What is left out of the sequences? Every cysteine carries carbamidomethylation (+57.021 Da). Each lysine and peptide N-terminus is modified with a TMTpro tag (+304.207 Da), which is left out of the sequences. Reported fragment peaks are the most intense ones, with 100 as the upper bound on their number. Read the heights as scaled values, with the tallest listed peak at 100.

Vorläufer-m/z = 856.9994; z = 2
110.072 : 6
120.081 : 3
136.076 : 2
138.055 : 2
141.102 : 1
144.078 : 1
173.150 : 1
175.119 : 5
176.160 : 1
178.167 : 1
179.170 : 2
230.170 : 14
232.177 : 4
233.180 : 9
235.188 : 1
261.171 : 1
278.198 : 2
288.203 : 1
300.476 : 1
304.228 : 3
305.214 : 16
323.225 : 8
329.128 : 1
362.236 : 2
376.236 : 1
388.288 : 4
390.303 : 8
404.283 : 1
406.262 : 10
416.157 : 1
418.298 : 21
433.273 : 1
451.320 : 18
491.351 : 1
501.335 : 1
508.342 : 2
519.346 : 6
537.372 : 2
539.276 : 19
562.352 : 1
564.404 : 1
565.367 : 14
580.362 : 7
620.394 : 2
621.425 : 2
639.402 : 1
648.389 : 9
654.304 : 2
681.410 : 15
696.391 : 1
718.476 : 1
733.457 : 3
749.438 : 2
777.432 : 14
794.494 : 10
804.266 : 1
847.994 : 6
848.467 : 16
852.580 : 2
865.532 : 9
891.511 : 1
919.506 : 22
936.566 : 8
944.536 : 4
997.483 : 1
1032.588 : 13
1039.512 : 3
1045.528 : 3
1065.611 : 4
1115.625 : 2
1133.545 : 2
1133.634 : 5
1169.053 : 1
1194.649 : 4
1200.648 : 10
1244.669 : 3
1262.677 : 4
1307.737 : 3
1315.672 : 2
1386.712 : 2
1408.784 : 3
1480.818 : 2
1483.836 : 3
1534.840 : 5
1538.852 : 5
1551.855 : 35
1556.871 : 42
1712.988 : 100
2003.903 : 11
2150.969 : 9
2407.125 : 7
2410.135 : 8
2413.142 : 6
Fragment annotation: 451.320: y1; 580.362: y2; 681.410: y3; 794.494: y4; 865.532: y5; 433.273: y5++; 936.566: y6; 1065.611: y7; 1194.649: y8; 1307.737: y9; 406.262: b1; 519.346: b2; 648.389: b3; 777.432: b4; 848.467: b5; 919.506: b6; 1032.588: b7; 1133.634: b8; 1262.677: b9; 562.352: y2-H2O; 501.335: b2-H2O; 1115.625: b8-H2O; 1244.669: b9-H2O; 491.351: a2; 620.394: a3; 749.438: a4; 891.511: a6; 847.994: p-H2O++; 1712.988: p; 305.214: cleaved tag
Candidate peptides:
1) TLEEAALTEK: 99%
Modifications: only the fixed ones
Chemical formula: C63[13C]14H131N13[15N]4O25
Monoisotopic mass: 1711.9853 Da
Bonds covered: 9 of 9
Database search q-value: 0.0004
Protein: CAP-Gly domain-containing linker protein 1 isoform X1 (CLIP1, A0A9F5INY3)
Residues: 1451-1460
Organism: Python bivittatus

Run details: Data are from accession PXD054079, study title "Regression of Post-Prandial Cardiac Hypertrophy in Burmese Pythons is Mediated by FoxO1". Taxonomy: Python bivittatus. Digest: trypsin. Mass spectrometer: Q Exactive HF-X. Fragment peaks have been charge-reduced to 1+ wherever their charge could be determined.